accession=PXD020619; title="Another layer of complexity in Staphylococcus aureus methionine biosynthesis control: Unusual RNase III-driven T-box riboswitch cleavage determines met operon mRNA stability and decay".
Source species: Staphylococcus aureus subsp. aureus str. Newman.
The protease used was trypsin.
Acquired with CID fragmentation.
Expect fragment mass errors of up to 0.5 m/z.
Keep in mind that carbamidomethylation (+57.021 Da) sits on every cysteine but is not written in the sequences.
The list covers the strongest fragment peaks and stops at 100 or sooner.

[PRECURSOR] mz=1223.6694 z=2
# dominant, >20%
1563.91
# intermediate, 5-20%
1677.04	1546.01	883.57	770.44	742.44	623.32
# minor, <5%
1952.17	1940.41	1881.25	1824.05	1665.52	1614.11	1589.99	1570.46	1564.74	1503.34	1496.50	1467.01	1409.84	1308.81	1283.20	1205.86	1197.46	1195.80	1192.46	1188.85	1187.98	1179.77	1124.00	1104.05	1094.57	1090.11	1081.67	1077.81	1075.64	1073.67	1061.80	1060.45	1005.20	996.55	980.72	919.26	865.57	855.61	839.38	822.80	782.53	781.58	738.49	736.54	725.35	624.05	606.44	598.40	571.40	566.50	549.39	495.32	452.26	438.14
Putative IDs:
1. [+26.0157]-LQGLGAGFIPGTLNTEIYDSIIK (probable, 85%)
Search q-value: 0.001; From protein: Cysteine synthase (cysK, P63870); Protein's organism: Staphylococcus aureus; Residues the ladder does not order: L1-Q2, G3-G5, P10-G11, N14-I17, Y18-K23
Annotation:
738.49 → y6
1195.80 → y10
1308.81 → y11
1409.84 → y12
1563.91 → y14
1677.04 → y15
1881.25 → y17
1090.11 → y21++
495.32 → b5
566.50 → b6
623.32 → b7
770.44 → b8
883.57 → b9
1546.01 → y14-H2O
865.57 → b9-H2O
742.44 → a8
1564.74 → y14 13C